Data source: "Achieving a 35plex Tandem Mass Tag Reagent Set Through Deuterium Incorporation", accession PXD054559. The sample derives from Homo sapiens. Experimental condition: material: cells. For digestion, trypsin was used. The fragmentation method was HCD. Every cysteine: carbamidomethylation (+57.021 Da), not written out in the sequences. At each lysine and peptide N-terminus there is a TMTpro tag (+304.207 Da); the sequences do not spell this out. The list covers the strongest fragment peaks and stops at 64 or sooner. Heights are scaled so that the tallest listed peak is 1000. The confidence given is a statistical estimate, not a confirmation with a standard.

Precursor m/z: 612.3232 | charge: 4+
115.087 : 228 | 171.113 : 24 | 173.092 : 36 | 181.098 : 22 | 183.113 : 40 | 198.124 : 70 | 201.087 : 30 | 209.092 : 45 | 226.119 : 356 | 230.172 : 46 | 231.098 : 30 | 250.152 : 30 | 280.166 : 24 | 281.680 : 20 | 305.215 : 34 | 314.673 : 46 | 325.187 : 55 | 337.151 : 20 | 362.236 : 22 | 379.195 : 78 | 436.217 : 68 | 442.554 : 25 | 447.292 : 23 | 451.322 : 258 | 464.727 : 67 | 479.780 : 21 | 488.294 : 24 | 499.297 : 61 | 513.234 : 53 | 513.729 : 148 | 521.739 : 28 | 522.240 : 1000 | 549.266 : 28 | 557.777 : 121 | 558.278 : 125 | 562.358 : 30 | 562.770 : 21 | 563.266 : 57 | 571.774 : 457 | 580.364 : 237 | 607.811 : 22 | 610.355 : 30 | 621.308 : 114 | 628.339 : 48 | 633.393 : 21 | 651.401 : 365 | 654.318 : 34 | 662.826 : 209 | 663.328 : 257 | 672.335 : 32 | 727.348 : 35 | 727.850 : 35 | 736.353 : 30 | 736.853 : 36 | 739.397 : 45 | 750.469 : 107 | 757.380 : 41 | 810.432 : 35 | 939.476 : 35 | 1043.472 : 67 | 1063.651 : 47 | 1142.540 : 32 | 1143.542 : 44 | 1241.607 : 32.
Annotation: {"451.322": "y1+ +K", "580.364": "y2+ +E", "651.401": "y3+ +A", "750.469": "y4+ +V", "488.294": "y6++ +PQ", "362.236": "b1+ +G", "499.297": "b2+ +H", "250.152": "b2++", "628.339": "b3+ +E", "314.673": "b3++", "757.380": "b4+ +E", "379.195": "b4++", "436.217": "b5++ +N", "464.727": "b6++ +G", "1043.472": "b7+ +D", "522.240": "b7++", "1142.540": "b8+ +V", "571.774": "b8++", "1241.607": "b9+ +V", "621.308": "b9++", "736.353": "b11++ +TE", "562.358": "y2-H2O+", "281.680": "y2-H2O++", "633.393": "y3-H2O+", "479.780": "y6-NH3++", "513.234": "b7-H2O++", "513.729": "b7-NH3++", "562.770": "b8-H2O++", "563.266": "b8-NH3++", "662.826": "b10-H2O++", "727.348": "b11-H2O++", "171.113": "int. VA", "173.092": "int. AE-CO", "198.124": "int. PQ-CO", "201.087": "int. AE", "226.119": "int. PQ", "231.098": "int. TE", "325.187": "int. PQV", "305.215": "whole tag", "663.328": "b10-H2O++ isotope", "727.850": "b11-H2O++ isotope", "736.853": "b11++ isotope", "1143.542": "b8+ isotope"}
Candidate peptides:
  GHEENGDVVTEPQVAEK (prob. 0.99)
PTMs: only the fixed ones
Elemental formula: C92[13C]14H170N24[15N]4O37
Precursor mass error: +0.2 ppm
Matched intensity: 82%
Bond coverage: 14 of 16
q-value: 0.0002
Protein's organism: Homo sapiens
Residues the ladder does not order: T10-E11, P12-Q13